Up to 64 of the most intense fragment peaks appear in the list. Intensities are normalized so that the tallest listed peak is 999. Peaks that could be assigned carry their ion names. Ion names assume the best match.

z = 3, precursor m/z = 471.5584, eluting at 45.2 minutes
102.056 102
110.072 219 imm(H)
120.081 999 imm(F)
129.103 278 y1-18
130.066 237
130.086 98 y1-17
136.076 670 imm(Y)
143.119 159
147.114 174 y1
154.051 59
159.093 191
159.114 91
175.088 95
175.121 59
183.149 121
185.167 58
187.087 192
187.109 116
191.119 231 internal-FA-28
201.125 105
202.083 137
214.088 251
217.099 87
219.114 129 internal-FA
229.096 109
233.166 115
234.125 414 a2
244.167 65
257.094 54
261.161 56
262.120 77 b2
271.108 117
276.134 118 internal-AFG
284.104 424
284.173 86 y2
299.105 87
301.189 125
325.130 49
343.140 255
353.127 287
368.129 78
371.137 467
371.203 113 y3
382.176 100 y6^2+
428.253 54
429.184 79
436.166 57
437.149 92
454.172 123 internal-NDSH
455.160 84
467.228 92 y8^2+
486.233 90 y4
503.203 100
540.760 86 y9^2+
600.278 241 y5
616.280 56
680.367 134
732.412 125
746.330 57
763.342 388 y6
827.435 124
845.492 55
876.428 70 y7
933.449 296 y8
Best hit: NFAFGLYNDSHK 0.99
Modifications: none
Precursor error: +0.9 ppm
Share of listed intensity explained: 49%
Bonds covered: 10 of 11
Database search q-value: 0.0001
Protein: BolA-like protein 1 (BOL1, Q3E793)
Location: 29-40
Taxon: Saccharomyces cerevisiae
Stretches of unproven order: N1-F2

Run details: Organism: Saccharomyces cerevisiae. The study screens AMPylated (and phosphorylated) proteins in yeast mitochondria from wild-type cells and cells lacking the SelO-family AMPylase Fmp40. Percoll-purified mitochondria from both strains were analysed label-free, alongside Trx3-myc pull-downs from both backgrounds. A role for Atp16 serine 29 modification in ATP synthase coupling was then tested with point mutants. Sample details: material: mitochondria; method: Orbitrap Exploris 480, DDA positive mode. enzyme=trypsin.